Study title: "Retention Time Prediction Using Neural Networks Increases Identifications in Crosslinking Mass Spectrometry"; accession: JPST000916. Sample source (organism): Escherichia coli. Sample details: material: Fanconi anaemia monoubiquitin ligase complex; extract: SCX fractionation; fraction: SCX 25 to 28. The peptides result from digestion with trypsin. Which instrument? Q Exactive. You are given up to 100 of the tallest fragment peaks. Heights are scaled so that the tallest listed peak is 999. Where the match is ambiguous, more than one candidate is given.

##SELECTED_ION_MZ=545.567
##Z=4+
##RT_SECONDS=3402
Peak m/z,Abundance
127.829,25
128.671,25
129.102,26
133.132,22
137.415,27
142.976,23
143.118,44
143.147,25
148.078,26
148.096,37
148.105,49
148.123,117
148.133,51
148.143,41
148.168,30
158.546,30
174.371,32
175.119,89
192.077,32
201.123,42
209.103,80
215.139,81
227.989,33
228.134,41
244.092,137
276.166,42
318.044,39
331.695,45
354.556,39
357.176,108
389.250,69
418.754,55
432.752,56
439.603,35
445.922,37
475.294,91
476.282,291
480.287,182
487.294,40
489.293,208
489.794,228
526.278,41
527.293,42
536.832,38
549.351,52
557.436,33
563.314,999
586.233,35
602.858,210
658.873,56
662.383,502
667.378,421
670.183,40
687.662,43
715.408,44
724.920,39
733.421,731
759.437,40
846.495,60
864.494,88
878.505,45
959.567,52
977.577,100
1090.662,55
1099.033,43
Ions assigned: 175.119 = y1 +R, 276.166 = y2 +T, 389.250 = y3 +L, 476.282 = y4 +S, 563.314 = y5 +S, 662.383 = y6 +V, 331.695 = y6 2+, 733.421 = y7 +A, 209.103 = b2 +AH, 549.351 = b5 +KVL, 864.494 = b8 +DVT, 432.752 = b8 2+, 977.577 = b9 +L, 489.293 = b9 2+, 1090.662 = b10 +L, 602.858 = b11 2+ +N, 667.378 = b12 2+ +E, 759.437 = b14 2+ +LA, 715.408 = y7-H2O, 959.567 = b9-H2O, 480.287 = b9-H2O 2+, 536.832 = b10-H2O 2+, 201.123 = int VT, 215.139 = int TL, 228.134 = int LN, 244.092 = int NE, 357.176 = int LNE, 489.794 = b9 2+ 13C
Putative peptide: AHKVLDVTLLNELAVSSLTR
Confidence in the match: secure
Mods: none
Explained intensity: 77%
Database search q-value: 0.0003
From protein: 7-cyano-7-deazaguanine synthase (queC, Q8XE52)
Organism: Escherichia coli
Measured neutral mass: 2178.239 Da
Order taken from the database: A1-H2, K3-L5, D6-T8